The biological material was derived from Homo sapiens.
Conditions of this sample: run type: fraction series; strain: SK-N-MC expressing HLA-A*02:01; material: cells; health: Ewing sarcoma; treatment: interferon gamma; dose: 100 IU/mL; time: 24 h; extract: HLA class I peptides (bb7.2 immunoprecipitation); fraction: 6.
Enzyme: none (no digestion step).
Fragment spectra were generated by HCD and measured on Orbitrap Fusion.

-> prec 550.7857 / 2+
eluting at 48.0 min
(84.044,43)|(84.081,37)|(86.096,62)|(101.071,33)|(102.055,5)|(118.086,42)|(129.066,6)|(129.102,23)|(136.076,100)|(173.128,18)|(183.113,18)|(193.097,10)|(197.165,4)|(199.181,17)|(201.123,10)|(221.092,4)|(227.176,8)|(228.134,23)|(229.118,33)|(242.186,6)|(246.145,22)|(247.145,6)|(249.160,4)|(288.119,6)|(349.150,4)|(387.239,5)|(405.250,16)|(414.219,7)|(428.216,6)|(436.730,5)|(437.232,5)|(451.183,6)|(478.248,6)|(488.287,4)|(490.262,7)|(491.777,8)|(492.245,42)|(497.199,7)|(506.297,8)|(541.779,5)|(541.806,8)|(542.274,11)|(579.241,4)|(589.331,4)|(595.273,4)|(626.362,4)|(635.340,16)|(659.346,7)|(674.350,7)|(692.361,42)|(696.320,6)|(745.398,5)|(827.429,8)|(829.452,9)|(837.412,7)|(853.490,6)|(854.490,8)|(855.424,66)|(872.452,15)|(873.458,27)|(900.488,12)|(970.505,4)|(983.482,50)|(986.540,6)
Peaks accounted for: imm Y at 136.08 | b(7) at 855.42 | imm L/I at 86.10 | b(8) at 983.48 | imm E-18 at 84.04 | b(8)^2 at 492.25 | y(1) at 118.09 | b(6) at 692.36 | imm K-17 at 84.08 | y(2)-17 at 229.12 | imm Q at 101.07 | y(2)-18 at 228.13 | y(2) at 246.15 | b(5) at 635.34 | b(3) at 405.25 | prec-17^2 at 542.27 | int(GY-28) at 193.10 | b(4) at 506.30 | a(7) at 827.43 | b(6)-18 at 674.35 | b(7)-18 at 837.41 | b(7)^2 at 428.22 | int(YTEG) at 451.18 | int(TEG) at 288.12 | b(2) at 242.19 | y(6) at 696.32 | imm E at 102.06 | b(3)-18 at 387.24 | prec-18^2 at 541.78 | b(4)-18 at 488.29 | int(GY) at 221.09 | int(GYQ) at 349.15 | y(5) at 595.27
Candidate sequences:
- KLYTEGYQV - 0.99
Modified residues: none
Monoisotopic mass: 1099.5550 Da
Precursor error: +1.7 ppm
Bonds covered: 7 of 8
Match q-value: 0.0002
Taxon: Homo sapiens
Order not fixed by the main ion series: K1-L2